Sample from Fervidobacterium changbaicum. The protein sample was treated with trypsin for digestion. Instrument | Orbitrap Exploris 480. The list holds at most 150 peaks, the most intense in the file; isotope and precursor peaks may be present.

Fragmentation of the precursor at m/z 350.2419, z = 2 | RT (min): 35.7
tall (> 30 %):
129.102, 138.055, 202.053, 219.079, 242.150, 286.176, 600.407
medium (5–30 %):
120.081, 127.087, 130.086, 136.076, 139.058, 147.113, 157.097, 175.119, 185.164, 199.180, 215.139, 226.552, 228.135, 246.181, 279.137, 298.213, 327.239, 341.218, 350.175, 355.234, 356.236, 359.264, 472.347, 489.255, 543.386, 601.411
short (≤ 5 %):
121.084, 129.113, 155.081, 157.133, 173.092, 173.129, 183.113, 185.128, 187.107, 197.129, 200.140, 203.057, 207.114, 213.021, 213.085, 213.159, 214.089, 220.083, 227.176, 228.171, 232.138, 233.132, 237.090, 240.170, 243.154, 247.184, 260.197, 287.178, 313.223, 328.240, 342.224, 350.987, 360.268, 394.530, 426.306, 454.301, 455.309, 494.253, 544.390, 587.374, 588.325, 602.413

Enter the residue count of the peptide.
A total of 7 residues.

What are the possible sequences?
VGALIVK - 99%

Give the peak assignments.
a2 129.102
y1-NH3 130.086
y1 147.113
b2 157.097
a3 200.140
b3 228.135
y2-H2O 228.171
internal-GAL 242.150
internal-GAL iso1 243.154
y2 246.181
y2 iso1 247.184
internal-ALI 298.213
a4 313.223
b4 341.218
b4 iso1 342.224
internal-GALI 355.234
internal-GALI iso1 356.236
y3 359.264
y3 iso1 360.268
a5 426.306
b5 454.301
y4 472.347
y5 543.386
y5 iso1 544.390
y6 600.407
y6 iso1 601.411
y6 iso2 602.413

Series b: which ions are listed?
b2, b3, b4 and b5.

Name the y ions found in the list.
y1, y2, y3, y4, y5 and y6.

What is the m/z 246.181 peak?
m/z 246.181 is y2: the last 2 residues (VK), charge 1+.

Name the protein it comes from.
Deoxycytidylate deaminase (CBS1_03140, A0ABX5QQU1), residues 44 to 50.